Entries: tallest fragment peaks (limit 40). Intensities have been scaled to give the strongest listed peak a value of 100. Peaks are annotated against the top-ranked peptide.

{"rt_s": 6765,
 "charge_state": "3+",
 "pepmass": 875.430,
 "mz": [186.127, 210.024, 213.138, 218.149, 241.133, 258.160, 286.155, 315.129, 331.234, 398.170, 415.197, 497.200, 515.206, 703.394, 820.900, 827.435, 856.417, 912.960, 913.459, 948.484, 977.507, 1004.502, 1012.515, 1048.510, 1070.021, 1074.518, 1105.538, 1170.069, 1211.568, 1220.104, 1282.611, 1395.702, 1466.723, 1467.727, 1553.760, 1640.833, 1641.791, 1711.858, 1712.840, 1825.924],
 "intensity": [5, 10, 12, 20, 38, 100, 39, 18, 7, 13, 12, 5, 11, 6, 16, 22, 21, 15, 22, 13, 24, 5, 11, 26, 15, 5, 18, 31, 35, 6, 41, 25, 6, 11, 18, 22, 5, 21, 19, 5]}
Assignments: 218.149 y2, 258.160 a2, 286.155 b2, 315.129 internal ADQ, 331.234 y3, 415.197 b3, 703.394 y6, 820.900 y15++, 856.417 y16++, 912.960 y17++, 913.459 y17++ iso1, 948.484 y18++, 1012.515 y19++, 1048.510 y9, 1070.021 y20++, 1105.538 y21++, 1170.069 y22++, 1211.568 y10, 1282.611 y11, 1395.702 y12, 1466.723 y13, 1553.760 y14, 1711.858 y16
Sequence: WVEADQALASSALAYC[+57.0215]QGKEDLAK - 0.99
Matched intensity: 71%; Cleavages seen: 17 of 23; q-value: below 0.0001; Source protein: Imelysin-like domain-containing protein (PA4372, Q9HW30); Position in protein: 43-66; Taxon: Pseudomonas aeruginosa; Neutral mass: 2623.268 Da

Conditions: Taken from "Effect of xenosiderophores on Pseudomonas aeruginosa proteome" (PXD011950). Derived from Pseudomonas aeruginosa PAO1. The sample: strain: PAO1; material: cell lysate; medium: iron-starvation medium. Proteolytic enzyme: trypsin. The instrument used was Q Exactive.